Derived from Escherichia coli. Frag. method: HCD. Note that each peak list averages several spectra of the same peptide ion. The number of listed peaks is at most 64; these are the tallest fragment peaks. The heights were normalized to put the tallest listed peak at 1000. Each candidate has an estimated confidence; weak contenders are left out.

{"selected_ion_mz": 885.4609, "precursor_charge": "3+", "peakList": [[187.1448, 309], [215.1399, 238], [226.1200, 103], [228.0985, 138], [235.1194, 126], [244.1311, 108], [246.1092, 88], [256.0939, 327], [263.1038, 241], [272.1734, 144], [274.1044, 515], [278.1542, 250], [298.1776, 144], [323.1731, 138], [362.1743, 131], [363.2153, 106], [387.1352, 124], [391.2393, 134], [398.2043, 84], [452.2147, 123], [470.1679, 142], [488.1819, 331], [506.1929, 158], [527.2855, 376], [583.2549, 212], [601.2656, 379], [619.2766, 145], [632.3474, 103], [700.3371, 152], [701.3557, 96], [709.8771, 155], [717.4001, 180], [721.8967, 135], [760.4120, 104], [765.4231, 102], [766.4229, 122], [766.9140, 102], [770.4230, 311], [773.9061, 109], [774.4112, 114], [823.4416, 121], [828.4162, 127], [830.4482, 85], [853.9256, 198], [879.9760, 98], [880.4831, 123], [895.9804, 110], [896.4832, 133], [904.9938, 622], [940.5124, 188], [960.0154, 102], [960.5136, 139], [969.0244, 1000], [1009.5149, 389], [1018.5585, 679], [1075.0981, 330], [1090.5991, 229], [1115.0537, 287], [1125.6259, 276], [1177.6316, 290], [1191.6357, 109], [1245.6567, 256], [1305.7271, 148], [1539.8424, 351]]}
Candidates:
- DGTMTLVGAPATPHKSPEVFNLIMK (0.99)
Formula: C118H192N30O35S2
Monoisotopic mass: 2653.3608 Da
Taxon: Escherichia coli
Order not fixed by the main ion series: D1-T3, P10-T12, P17-L22, M24-K25
Labelled peaks:
- 187.1448: int(TL-CO)
- 215.1399: int(TL)
- 226.1200: int(GAP)
- 235.1194: int(PH)
- 246.1092: a3
- 256.0939: b3-H2O
- 274.1044: b3
- 278.1542: y2
- 363.2153: int(PHK)
- 387.1352: b4-H2O
- 391.2393: y3
- 488.1819: b5-H2O
- 506.1929: b5
- 601.2656: b6-H2O
- 619.2766: b6
- 632.3474: int(PATPHK)
- 700.3371: b7-H2O
- 721.8967: y12++
- 770.4230: y13++
- 895.9804: y16-H2O++
- 896.4832: y16-NH3++
- 904.9938: y16++
- 940.5124: y17++
- 960.0154: y18-H2O++
- 960.5136: y18-NH3++
- 969.0244: y18++
- 1018.5585: y19++
- 1075.0981: y20++
- 1090.5991: y9
- 1125.6259: y21++
- 1177.6316: y10
- 1305.7271: y11
- 1539.8424: y13